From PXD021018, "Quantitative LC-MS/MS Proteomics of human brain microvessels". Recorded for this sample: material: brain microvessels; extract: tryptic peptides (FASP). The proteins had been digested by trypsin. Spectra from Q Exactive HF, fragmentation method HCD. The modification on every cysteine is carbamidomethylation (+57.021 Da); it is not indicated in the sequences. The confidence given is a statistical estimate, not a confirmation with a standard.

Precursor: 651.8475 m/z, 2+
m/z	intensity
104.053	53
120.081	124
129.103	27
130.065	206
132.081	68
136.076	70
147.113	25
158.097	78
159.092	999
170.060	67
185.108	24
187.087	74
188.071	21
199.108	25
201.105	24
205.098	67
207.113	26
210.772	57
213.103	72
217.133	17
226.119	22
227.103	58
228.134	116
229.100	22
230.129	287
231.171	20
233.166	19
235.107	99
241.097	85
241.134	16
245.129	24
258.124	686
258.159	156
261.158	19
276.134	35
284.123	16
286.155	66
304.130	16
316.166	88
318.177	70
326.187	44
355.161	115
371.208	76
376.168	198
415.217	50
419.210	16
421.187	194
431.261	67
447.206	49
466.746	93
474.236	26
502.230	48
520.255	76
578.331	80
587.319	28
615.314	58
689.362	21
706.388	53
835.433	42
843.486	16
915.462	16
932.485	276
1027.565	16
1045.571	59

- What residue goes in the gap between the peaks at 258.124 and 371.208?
  Spacing 113.084 -> leucine or isoleucine (L/I), residue mass 113.084.

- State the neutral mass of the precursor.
  From (m/z − 1.00728) × 2 we get 1301.680 Da.

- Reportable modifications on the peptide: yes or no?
  No.

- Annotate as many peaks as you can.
  y1 +K: 147.113
y2 +N: 261.158
y3 +G: 318.177
y4 +L: 431.261
y5 +F: 578.331
y6 +Q: 706.388
y7 +E: 835.433
y8 +P: 932.485
y8^2: 466.746
y9 +L: 1045.571
b2 +WA: 258.124
b3 +L: 371.208
y1-H2O: 129.103
y6-NH3: 689.362
y8-NH3: 915.462
y9-H2O: 1027.565
a2: 230.129
PE-CO internal: 199.108
PE internal: 227.103
QF internal: 276.134
PEQ internal: 355.161
PEQF internal: 502.230
PEQFL internal: 615.314
immonium F: 120.081
immonium W: 159.092

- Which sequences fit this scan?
  WALPEQFLGNK (very strong)

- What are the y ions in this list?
  y1, y2, y3, y4, y5, y6, y7, y8 and y9.

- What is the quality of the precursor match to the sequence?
  m/z calculated: 651.8457. Resulting error: +2.8 ppm.